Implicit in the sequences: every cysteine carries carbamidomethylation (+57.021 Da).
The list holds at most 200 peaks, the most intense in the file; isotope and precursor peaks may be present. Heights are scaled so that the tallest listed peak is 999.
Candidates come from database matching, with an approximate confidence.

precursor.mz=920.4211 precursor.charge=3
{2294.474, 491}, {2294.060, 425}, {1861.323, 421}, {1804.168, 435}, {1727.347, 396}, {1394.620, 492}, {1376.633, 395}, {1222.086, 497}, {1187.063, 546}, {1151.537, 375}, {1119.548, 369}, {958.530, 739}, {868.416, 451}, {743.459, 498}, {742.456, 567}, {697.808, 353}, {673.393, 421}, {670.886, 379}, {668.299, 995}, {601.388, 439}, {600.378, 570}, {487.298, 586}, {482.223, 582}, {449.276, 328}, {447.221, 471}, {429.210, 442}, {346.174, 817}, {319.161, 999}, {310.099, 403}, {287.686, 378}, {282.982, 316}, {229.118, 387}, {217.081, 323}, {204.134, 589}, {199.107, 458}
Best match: LSYITLDTDDIDPEGNETVWYN[+0.9840]GK
Match probability: 90%
PTMs: deamidation on N22; Mass error: -3.0 ppm; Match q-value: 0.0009; Protein match: Dimethylglycine dehydrogenase, mitochondrial (DMGDH, A0A671VKX2); Neutral mass: 2758.241 Da; Order taken from the database: L1-D12, P13-E17, T18-V19, G23-K24
Fragment ions: 204.13 is y2+; 319.16 is y3+; 346.17 is b3-H2O+; 482.22 is y4+; 668.30 is y5+; 673.39 is b6-H2O+; 697.81 is y12++; 868.42 is y7+; 1394.62 is y12+

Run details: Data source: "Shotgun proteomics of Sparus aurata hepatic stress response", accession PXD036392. Source species: Sparus aurata. Experimental condition: material: liver; trial: hypoxia; time: 48 h. Proteolysis was carried out with trypsin. Run on Q Exactive.